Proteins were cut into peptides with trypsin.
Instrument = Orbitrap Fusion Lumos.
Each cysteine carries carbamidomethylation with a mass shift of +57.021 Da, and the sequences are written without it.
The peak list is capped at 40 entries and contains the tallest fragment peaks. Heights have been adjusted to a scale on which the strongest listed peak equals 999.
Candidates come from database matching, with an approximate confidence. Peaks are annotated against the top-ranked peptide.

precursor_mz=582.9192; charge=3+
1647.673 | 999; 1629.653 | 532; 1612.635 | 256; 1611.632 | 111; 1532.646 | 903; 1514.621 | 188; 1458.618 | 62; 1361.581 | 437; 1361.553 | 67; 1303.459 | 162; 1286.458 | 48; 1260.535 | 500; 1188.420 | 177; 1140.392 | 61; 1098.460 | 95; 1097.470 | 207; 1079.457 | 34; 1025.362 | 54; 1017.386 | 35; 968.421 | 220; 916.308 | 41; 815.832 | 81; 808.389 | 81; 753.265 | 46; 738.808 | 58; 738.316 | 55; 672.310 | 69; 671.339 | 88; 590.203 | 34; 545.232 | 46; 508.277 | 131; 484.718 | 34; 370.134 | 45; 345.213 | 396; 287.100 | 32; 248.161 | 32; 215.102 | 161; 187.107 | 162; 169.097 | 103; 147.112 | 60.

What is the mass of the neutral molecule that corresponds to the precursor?
1745.736 Da, where the mass equals 3 times (m/z − 1.00728).

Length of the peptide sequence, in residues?
Residues: 14.

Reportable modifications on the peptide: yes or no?
Nope.

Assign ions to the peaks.
147.112 (y(1)), 248.161 (y(2)), 345.213 (y(3)), 508.277 (y(4)), 671.339 (y(5)), 968.421 (y(7)), 484.718 (y(7) 2+), 1097.470 (y(8)), 1260.535 (y(9)), 1361.581 (y(10)), 738.316 (y(11) 2+), 1532.646 (y(12)), 1647.673 (y(13)), 215.102 (b(2)), 1079.457 (y(8)-H2O), 1629.653 (y(13)-H2O), 815.832 (y(13)-NH3 2+), 187.107 (a(2)), 287.100 (int(DGN)), 590.203 (int(YECH))

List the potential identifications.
{"VDGNTYECHYYPTK": "99%"}